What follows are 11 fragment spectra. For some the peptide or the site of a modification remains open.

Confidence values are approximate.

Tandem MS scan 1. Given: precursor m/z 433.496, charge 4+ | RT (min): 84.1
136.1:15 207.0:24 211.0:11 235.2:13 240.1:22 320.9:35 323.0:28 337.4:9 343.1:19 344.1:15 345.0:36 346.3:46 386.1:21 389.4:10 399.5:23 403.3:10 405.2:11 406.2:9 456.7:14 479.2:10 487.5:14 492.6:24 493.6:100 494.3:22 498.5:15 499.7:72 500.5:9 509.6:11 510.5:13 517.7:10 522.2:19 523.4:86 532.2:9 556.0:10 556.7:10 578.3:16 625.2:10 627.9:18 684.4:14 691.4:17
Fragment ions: y14+++ = 523.4 | y13+++ = 499.7 | y6++ or b3-H2O = 346.3 | y2 = 320.9 | a2 = 207.0 | y10+++ = 386.1 | y11++ = 627.9 | y6 = 691.4 | y10++ = 578.3 | immonium Y = 136.1 | y12++ = 684.4 | b2 = 235.2 | y4 = 479.2
Call: YAEIVHLTLPDGTK(+8.01)R(+10.01) (confident, 99%)
Theoretical neutral mass: 1729.9482 Da; Measured neutral mass: 1729.955 Da; Order not fixed by the main ion series: H6-L9, P10-D11, G12-T13, K14-R15

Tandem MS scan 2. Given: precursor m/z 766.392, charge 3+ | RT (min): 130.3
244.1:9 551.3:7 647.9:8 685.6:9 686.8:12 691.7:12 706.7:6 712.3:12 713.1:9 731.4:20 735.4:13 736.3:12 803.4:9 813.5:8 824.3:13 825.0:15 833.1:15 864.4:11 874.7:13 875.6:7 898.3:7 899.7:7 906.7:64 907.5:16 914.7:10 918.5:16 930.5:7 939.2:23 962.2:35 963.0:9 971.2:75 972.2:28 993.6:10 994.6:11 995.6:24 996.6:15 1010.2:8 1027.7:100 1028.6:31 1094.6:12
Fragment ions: y17++ = 1027.7 | y16++ = 971.2 | y15++ = 906.7 | y16-H2O++ = 962.2 | y14++ = 833.1 | y6 = 735.4 | y9 = 1094.6 | y12++ = 712.3 | y7 = 864.4 | y8 = 993.6 | y17+++ = 685.6 | b2 = 244.1 | y4 = 551.3
Call: AD(+57.02)LEM(+15.99)QIESLTEELAYLKK (likely, 70%)
Measured neutral mass: 2296.154 Da

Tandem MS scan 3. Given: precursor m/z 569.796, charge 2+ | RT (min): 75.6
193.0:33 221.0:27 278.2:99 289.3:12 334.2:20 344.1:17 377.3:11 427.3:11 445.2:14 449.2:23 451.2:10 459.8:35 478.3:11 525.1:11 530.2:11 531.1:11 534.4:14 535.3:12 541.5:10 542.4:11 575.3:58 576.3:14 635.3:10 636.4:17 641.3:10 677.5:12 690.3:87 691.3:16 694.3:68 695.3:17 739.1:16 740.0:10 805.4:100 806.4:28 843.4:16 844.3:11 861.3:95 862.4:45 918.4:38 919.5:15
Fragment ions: y7 = 805.4 | y2 = 278.2 | b8 = 861.3 | y6 = 690.3 | y5 = 575.3 | b8 M+1 = 862.4 | y8 = 918.4 | y8++ = 459.8 | a2 = 193.0 | y7 M+1 = 806.4 | b2 = 221.0 | b4 = 449.2 | b3 = 334.2 | b8-H2O = 843.4 | y6 M+1 = 691.3 | y8 M+1 = 919.5 | y5 M+1 = 576.3 | y4 = 478.3 | y3 = 377.3 | b8-H2O M+1 = 844.3 | y9++ = 541.5
Call: GYLDDPTVPR(+6.02) (confident, 99%)
Theoretical neutral mass: 1137.5762 Da; Measured neutral mass: 1137.577 Da; Order not fixed by the main ion series: P9-R10

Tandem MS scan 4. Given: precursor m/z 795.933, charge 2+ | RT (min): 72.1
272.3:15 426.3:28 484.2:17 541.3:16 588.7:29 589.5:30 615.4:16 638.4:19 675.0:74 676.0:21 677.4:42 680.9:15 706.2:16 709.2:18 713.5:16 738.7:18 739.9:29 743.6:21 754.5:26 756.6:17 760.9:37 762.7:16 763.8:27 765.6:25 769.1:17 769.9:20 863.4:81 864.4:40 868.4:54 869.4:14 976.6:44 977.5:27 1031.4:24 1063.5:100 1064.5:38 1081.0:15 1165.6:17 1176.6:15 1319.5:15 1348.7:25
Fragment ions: y10 = 1063.5 | y8 = 863.4 | y13++ = 675.0 | y9 = 976.6 | y6 = 677.4 | y8 M+1 = 864.4 | y10 M+1 = 1064.5 | y11++ = 588.7 | y4 = 426.3 | y9 M+1 = 977.5 | y13 = 1348.7 | b11 = 1165.6 | b6 = 615.4 | y5 = 541.3 | a3 = 272.3 | y11 = 1176.6
Call: LEGDLSLADK(+8.01)DVTAK(+8.01) (confident, 99%)
Theoretical neutral mass: 1589.8483 Da; Measured neutral mass: 1589.851 Da; Order not fixed by the main ion series: L1-E2, G3-D4, A8-D9, V12-K15

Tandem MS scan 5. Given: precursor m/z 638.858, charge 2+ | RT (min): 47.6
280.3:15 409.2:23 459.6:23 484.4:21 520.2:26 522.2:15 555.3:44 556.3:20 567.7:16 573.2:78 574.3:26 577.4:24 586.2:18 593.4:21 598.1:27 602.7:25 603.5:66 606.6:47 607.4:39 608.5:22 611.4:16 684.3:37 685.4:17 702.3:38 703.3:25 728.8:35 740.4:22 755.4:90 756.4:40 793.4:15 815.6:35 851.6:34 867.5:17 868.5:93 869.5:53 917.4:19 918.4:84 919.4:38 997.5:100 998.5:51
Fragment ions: y9 = 997.5 | y8 = 868.5 | y7 = 755.4 | y8 M+1 = 869.5 | y9 M+1 = 998.5 | y5 = 555.3 | y7 M+1 = 756.4 | y6 = 684.3 | b3 = 409.2 | b5 = 593.4 | y4 = 484.4 | y5 M+1 = 556.3 | y6 M+1 = 685.4 | b2 = 280.3 | b4 = 522.2 | b7 = 793.4
Call: M(+15.99)K(+4.03)EIAEAYLGK(+4.03) (confident, 99%)
Theoretical neutral mass: 1275.6984 Da; Measured neutral mass: 1275.701 Da; Order not fixed by the main ion series: M1-K2, Y8-K11

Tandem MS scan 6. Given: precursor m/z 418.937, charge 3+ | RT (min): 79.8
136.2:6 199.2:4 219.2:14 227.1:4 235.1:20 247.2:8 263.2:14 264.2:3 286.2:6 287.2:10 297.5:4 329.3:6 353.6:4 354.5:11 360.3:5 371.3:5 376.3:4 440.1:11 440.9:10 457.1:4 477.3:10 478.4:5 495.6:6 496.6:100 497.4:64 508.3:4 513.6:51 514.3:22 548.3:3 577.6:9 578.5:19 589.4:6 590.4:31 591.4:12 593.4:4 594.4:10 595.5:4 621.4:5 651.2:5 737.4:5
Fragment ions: y9++ = 496.6 | y4 = 497.4 | a2 or y2-NH3 = 235.1 | y10++ = 578.5 | b2 = 263.2 | y8++ = 440.1 | y6++ = 354.5 | y5 = 594.4 | immonium Y = 136.2 | y5 M+1 = 595.5 | b3 = 376.3 | b5 = 548.3
Call: VYLGDIPLK(+4.03)TK(+4.03) (confident, 99%)
Theoretical neutral mass: 1253.7835 Da; Measured neutral mass: 1253.789 Da; Order not fixed by the main ion series: G4-D5, L8-K11

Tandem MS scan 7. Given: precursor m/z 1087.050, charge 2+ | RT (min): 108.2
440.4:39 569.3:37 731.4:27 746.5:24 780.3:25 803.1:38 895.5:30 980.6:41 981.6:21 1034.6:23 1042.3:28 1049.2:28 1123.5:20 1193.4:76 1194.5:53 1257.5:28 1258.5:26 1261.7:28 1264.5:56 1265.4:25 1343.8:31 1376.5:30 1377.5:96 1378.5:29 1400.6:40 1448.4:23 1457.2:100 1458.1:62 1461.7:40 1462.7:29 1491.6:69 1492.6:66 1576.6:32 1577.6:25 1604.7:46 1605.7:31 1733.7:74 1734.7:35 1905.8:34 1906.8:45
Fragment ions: b12 = 1377.5 | b10 = 1193.4 | b15 = 1733.7 | b13 = 1491.6 | b13 M+1 = 1492.6 | b11 = 1264.5 | b10 M+1 = 1194.5 | b14 = 1604.7 | b17 M+1 = 1906.8 | y9 = 980.6 | y13 = 1461.7 | y4 = 440.4 | b14++ = 803.1 | y5 = 569.3 | b15 M+1 = 1734.7 | b17 = 1905.8 | y14 = 1576.6 | b14 M+1 = 1605.7 | b12 M+1 = 1378.5 | y13 M+1 = 1462.7 | y11 = 1261.7 | y13++ = 731.4 | y14 M+1 = 1577.6 | b11 M+1 = 1265.4 | y14-H2O++ or y14-NH3++ = 780.3 | b13++ = 746.5 | y9 M+1 = 981.6
Call: AYTNFDAER(+10.01)DALNIETAIK(+8.01) (confident, 99%)
Theoretical neutral mass: 2172.0818 Da; Measured neutral mass: 2172.085 Da; Order not fixed by the main ion series: A1-F5, A7-E8, R9-D10, T16-A17, I18-K19

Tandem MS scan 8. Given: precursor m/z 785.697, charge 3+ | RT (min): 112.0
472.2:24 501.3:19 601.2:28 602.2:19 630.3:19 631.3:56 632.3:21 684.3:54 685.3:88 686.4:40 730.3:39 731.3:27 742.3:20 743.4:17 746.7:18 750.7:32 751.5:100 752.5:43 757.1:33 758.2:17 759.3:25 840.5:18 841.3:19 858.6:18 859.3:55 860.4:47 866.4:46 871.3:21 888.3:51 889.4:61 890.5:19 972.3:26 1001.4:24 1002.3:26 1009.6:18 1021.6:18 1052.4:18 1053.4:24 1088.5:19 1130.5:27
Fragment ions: b11-H2O++ = 685.3 | b5 = 631.3 | b7 = 888.3 | b12++ = 750.7 | b9 = 1130.5 | b6 = 759.3 | b8 = 1001.4 | b5 M+1 = 632.3 | b10++ = 630.3 | b17++ = 1052.4
Call: M(+15.99)QQNIQELEEQLEEEESAR(+6.02) (possible, 40%)
Measured neutral mass: 2354.069 Da

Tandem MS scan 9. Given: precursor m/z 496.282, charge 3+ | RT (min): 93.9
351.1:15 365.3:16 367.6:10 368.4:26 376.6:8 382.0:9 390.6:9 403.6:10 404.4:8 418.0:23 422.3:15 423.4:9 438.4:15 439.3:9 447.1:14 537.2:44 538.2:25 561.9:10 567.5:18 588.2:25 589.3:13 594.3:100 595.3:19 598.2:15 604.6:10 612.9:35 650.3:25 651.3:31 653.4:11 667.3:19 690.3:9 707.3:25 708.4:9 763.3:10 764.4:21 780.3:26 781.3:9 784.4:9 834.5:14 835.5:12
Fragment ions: y5 = 594.3 | b6 = 780.3 | y6 = 707.3 | y5 M+1 = 595.3 | b5 = 667.3 | y3 = 365.3 | b7-H2O++ = 438.4 | b9++ = 561.9 | b6++ = 390.6 | y6 M+1 = 708.4 | b6 M+1 = 781.3
Call: NK(+4.03)YQELINDIAR(+6.02) (confident, 99%)
Theoretical neutral mass: 1485.8185 Da; Measured neutral mass: 1485.824 Da; Order not fixed by the main ion series: N1-E5, N8-D9, I10-R12

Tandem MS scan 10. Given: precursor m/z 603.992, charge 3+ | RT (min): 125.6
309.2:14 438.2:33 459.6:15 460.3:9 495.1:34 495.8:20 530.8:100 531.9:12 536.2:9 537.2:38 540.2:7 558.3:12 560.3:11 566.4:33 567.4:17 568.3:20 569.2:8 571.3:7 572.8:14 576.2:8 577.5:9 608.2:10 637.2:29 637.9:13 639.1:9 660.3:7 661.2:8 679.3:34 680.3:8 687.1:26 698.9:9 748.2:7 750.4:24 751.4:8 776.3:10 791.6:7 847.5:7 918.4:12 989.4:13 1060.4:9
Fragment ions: b13++ = 530.8 | y4 = 537.2 | y6 = 679.3 | b12++ = 495.1 | y3 = 438.2 | b14++ = 566.4 | b16++ = 637.2 | y7 = 750.4 | b11++ = 459.6 | y2 = 309.2 | b12 = 989.4 | b11 = 918.4 | b9 = 776.3 | y5 = 608.2 | b13 = 1060.4 | y6-H2O = 661.2 | y6 M+1 = 680.3 | y15++ = 660.3 | b10 = 847.5 | a9 = 748.2
Call: YGLSAAAAAAAAAAAAVEQR(+6.02) (confident, 99%)
Theoretical neutral mass: 1808.9476 Da; Measured neutral mass: 1808.954 Da; Order not fixed by the main ion series: Y1-A5, Q19-R20

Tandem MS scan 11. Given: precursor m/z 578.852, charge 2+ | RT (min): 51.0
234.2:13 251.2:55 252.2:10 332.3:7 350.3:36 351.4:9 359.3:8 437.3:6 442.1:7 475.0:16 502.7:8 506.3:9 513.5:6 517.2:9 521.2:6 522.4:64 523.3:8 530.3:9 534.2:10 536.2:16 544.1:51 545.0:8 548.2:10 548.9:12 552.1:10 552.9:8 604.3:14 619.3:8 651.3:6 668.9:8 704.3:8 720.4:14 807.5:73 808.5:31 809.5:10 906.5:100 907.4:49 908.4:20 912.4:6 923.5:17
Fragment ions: y8 = 906.5 | y7 = 807.5 | y9++ = 522.4 | b2 = 251.2 | y8 M+1 = 907.4 | b3 = 350.3 | y7 M+1 = 808.5 | y6 = 720.4 | b3 M+1 = 351.4 | y4 = 506.3 | y5 = 619.3 | b3-H2O = 332.3 | b4 = 437.3 | b5-NH3 = 521.2 | y9-H2O++ = 513.5 | b6 = 651.3
Call: LHVSTINLQK(+4.03) (confident, 99%)
Theoretical neutral mass: 1155.6914 Da; Measured neutral mass: 1155.689 Da; Order not fixed by the main ion series: N7-K10

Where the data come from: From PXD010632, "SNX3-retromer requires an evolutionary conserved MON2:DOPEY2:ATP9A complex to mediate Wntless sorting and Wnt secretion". Sample species: Homo sapiens. Sample conditions: strain: RPE-1; material: cell lysate; extract: GFP nanotrap immunoprecipitation; silac channels: GFP (light), GFP-SNX3 (medium), GFP-SNX12 (heavy). Protease: trypsin. Acquisition: CID on LTQ Orbitrap Velos. Fragment m/z values are accurate only to about 0.5.